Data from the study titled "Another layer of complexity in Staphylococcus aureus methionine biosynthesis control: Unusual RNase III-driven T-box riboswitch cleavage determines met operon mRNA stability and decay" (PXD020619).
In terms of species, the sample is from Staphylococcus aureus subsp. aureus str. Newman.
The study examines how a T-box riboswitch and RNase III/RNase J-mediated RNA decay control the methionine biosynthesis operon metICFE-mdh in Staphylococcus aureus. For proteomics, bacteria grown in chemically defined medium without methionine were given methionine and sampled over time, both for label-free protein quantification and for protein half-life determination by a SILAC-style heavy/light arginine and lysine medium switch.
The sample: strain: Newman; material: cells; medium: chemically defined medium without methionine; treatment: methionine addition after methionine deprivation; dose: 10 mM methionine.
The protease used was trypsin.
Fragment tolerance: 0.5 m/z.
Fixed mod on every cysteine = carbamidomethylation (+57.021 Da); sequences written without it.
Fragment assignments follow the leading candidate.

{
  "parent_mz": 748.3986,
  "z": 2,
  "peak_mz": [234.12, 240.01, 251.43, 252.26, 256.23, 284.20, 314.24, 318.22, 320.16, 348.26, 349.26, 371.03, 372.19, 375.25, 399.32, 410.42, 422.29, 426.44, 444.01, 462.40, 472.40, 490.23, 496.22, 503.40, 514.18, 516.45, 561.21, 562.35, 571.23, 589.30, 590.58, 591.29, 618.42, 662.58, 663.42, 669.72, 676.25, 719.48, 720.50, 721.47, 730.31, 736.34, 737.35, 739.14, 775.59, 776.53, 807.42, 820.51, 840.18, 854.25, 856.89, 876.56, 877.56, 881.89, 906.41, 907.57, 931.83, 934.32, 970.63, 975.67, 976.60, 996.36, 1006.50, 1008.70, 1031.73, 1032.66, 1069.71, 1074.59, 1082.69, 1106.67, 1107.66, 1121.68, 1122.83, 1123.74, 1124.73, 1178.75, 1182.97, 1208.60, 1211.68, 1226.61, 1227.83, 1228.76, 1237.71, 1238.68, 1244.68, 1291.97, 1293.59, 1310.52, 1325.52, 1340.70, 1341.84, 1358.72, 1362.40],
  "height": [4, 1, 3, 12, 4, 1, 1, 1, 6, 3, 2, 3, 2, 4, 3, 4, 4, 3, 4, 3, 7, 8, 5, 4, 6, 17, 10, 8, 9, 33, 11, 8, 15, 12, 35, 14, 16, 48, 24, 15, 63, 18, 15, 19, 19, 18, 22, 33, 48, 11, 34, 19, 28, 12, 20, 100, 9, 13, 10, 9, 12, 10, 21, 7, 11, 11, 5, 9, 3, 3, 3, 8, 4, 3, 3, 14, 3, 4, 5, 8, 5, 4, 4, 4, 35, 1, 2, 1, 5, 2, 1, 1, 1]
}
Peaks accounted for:
* 252.26 = y2+ +PK[+8.0142]
* 422.29 = y4+ +GI
* 719.48 = y7+ +PAE
* 820.51 = y8+ +T
* 907.57 = y9+ +S
* 1006.50 = y10+ +V
* 1121.68 = y11+ +D
* 1178.75 = y12+ +G
* 663.42 = y13++ +F
* 318.22 = b3+ +GIF
* 375.25 = b4+ +G
* 490.23 = b5+ +D
* 589.30 = b6+ +V
* 676.25 = b7+ +S
* 1074.59 = b11+
* 1244.68 = b13+ +GI
* 234.12 = y2-H2O+
* 348.26 = y3-NH3+
* 472.40 = b5-H2O+
* 571.23 = b6-H2O+
* 1226.61 = b13-H2O+
* 462.40 = a5+
* 720.50 = y7+ isotope
* 1122.83 = y11+ isotope
Match: GIFGDVSTPAEGIPK[+8.0142]
P(correct): 99%
Modified residues: a heavy SILAC label on K15
Elemental formula: C61[13C]6H106N14[15N]2O22
Precursor mass error: +1.1 ppm
Matched intensity: 40%
Protein: Penicillin-binding protein 3 (pbpC, A0A0H3KGQ6)
Position in protein: 240-254
Species: Staphylococcus aureus
Precursor neutral mass: 1494.783 Da
Residues the ladder does not order: G1-I2, P9-E11, G12-I13, P14-K15